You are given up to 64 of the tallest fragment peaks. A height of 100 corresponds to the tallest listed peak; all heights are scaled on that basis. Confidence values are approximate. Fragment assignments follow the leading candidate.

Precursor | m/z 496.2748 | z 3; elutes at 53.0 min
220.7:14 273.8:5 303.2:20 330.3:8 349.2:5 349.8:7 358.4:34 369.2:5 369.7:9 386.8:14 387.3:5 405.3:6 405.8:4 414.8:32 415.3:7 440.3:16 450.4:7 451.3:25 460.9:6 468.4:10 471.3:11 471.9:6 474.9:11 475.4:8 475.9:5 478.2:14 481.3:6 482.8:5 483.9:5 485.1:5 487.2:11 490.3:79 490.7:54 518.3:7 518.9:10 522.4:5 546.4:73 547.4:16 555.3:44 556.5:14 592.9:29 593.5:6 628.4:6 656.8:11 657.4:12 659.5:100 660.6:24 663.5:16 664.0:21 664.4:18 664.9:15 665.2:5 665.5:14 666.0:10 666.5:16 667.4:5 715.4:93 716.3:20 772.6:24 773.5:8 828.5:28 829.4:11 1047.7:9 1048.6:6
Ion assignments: b2 +(+304.21)-HI = 555.3 | b5 2+ +C(+57.02)GG = 415.3 | b10 2+ = 656.8 | y7 2+ or b3 2+ = 358.4 | y8 2+ or b4 2+ = 386.8 | y7 or b3 = 715.4 | precursor-H2O 3+ = 490.3 | b2 isotope = 556.5
Top candidate: (+304.21)-HIC(+57.02)GGALIADR 75%; else none of these 25%

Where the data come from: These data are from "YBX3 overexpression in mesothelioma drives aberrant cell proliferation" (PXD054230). Species: Homo sapiens. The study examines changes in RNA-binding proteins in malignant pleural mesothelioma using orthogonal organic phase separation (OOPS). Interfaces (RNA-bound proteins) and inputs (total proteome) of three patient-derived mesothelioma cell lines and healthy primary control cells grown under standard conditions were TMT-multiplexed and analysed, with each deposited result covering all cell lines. Proteolytic enzyme: trypsin. Acquired on Orbitrap Fusion Lumos with CID. Low-resolution MS/MS; allow 0.5 m/z on fragment masses.